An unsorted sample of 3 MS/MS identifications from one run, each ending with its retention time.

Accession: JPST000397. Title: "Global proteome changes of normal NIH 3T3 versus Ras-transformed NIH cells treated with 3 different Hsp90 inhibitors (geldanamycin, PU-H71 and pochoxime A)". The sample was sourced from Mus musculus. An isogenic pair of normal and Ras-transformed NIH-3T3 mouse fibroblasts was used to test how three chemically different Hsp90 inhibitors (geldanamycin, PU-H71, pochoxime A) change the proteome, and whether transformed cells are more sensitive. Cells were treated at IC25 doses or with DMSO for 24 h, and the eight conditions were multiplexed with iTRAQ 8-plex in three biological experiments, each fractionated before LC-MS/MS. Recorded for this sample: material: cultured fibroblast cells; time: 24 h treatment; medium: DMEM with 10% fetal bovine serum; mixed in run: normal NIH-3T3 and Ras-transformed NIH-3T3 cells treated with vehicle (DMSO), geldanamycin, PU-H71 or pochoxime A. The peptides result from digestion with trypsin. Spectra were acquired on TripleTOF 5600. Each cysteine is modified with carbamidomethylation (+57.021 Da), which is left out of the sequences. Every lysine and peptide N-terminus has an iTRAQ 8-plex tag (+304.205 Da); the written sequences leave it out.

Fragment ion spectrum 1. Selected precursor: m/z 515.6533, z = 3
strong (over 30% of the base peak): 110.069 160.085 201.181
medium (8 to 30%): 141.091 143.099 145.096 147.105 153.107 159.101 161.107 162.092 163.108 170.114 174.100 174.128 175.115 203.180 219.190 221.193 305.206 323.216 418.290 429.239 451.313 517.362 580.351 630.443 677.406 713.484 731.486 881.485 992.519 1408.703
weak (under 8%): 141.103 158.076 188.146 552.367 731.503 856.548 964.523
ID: LVLTHPEK, secure, 99%
Matched peaks: 451.313 = y1+ | 580.351 = y2+ | 677.406 = y3+ | 418.290 = b1+ | 517.362 = b2+ | 630.443 = b3+ | 731.503 = b4+ | 713.484 = b4-H2O+ | 110.069 = Imm-H | 305.206 = tag ion
Eluted at 20.8 min

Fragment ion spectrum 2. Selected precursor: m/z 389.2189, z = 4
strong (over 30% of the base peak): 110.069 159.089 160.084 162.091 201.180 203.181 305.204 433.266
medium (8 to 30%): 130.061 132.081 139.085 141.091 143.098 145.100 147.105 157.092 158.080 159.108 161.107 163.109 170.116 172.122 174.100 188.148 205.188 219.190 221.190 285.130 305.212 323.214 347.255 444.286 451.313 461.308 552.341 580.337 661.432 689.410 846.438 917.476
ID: QFHEAWK, secure, 99%
Matched peaks: 451.313 = y1+ | 433.266 = b1+ | 580.337 = b2+ | 846.438 = b4+ | 917.476 = b5+ | 552.341 = a2+ | 110.069 = Imm-H | 305.212 = tag ion
Eluted at 20.7 min

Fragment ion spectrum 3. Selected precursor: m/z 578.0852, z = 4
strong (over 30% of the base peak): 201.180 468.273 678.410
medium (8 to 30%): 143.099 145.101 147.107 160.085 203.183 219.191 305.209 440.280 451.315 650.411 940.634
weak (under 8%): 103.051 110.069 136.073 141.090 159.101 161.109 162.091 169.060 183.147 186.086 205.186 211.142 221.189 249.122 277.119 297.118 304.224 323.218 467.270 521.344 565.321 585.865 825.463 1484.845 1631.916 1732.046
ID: YPLFEGQETGKK, secure, 99%
Matched peaks: 451.315 = y1+ | 940.634 = y3+ | 521.344 = y4++ | 585.865 = y5++ | 1484.845 = y8+ | 1631.916 = y9+ | 468.273 = b1+ | 565.321 = b2+ | 678.410 = b3+ | 440.280 = a1+ | 650.411 = a3+ | 183.147 = internal PL-CO | 186.086 = internal GQ | 211.142 = internal PL | 249.122 = internal FE-CO | 277.119 = internal FE | 136.073 = Imm-Y | 305.209 = tag ion
Eluted at 26.8 min